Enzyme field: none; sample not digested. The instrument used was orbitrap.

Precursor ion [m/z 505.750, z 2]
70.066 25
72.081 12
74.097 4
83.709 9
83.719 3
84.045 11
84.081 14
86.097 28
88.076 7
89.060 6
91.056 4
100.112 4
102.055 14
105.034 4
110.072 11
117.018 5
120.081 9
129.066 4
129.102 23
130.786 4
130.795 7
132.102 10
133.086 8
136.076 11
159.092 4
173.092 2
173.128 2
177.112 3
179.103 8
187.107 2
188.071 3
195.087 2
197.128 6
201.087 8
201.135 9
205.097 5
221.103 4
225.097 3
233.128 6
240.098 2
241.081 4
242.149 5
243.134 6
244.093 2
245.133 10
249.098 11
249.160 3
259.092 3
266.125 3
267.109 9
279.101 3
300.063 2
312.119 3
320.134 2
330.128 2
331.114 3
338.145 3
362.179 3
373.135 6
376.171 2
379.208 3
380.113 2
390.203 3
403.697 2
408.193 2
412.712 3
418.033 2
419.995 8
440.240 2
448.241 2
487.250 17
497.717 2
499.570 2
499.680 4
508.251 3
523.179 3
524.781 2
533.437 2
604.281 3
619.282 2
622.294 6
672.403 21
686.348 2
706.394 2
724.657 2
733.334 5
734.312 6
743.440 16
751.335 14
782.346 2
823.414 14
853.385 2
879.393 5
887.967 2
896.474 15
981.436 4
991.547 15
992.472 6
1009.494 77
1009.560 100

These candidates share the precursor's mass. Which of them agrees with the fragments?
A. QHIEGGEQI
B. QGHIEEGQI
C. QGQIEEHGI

A
Matched fragment ions of the b and y series: 8 for A, 4 for B and 2 for C.

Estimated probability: 99%
Matched peaks: 84.045 = imm E-H2O; 86.097 = imm L/I; 102.055 = imm E; 110.072 = imm H; 132.102 = y1; 242.149 = y2-H2O; 243.134 = y2-NH3; 249.098 = b2-NH3; 266.125 = b2; 362.179 = b3-NH3; 376.171 = b7²⁺; 379.208 = b3; 508.251 = b4; 604.281 = b6-H2O; 622.294 = b6; 734.312 = b7-NH3; 751.335 = b7; 879.393 = b8